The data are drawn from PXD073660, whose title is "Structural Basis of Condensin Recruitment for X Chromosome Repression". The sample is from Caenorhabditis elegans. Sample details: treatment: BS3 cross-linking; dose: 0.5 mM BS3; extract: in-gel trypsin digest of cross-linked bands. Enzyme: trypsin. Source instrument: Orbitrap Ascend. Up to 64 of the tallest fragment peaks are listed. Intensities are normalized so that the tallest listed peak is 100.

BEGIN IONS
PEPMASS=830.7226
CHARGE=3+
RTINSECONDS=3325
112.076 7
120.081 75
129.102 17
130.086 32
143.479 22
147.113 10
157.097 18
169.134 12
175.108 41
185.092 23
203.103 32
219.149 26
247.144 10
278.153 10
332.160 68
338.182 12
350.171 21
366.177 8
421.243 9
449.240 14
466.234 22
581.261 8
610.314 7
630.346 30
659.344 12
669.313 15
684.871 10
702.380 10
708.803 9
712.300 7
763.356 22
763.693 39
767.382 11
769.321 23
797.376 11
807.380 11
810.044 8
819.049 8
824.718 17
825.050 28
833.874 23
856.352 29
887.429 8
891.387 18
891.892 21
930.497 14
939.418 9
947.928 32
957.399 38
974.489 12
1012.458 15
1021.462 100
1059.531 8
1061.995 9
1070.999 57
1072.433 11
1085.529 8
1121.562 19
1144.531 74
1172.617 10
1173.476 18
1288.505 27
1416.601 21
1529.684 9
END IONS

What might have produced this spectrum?
TTFVFLDHLKDTDTSGMDSTMK
Match probability: 99%
Other possibilities: none

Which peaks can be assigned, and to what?
147.113: y1 | 278.153: y2 | 466.234: y4 | 581.261: y5 | 712.300: y6 | 769.321: y7 | 856.352: y8 | 957.399: y9 | 1072.433: y10 | 1173.476: y11 | 1288.505: y12 | 1416.601: y13 | 708.803: y13++ | 1529.684: y14 | 833.874: y15++ | 891.387: y16++ | 947.928: y17++ | 1021.462: y18++ | 1070.999: y19++ | 1144.531: y20++ | 763.356: y20+++ | 203.103: b2 | 350.171: b3 | 449.240: b4 | 659.344: b11++ | 767.382: b13++ | 129.102: y1-H2O | 130.086: y1-NH3 | 939.418: y17-NH3++ | 1012.458: y18-H2O++ | 1061.995: y19-H2O++ | 185.092: b2-H2O | 332.160: b3-H2O | 175.108: a2 | 421.243: a4 | 824.718: parent-H2O+++ | 825.050: parent-NH3+++ | 219.149: internal-FV-CO | 247.144: internal-FV | 366.177: internal-LDH | 120.081: imm. F | 763.693: y20+++ iso1 | 891.892: y16++ iso1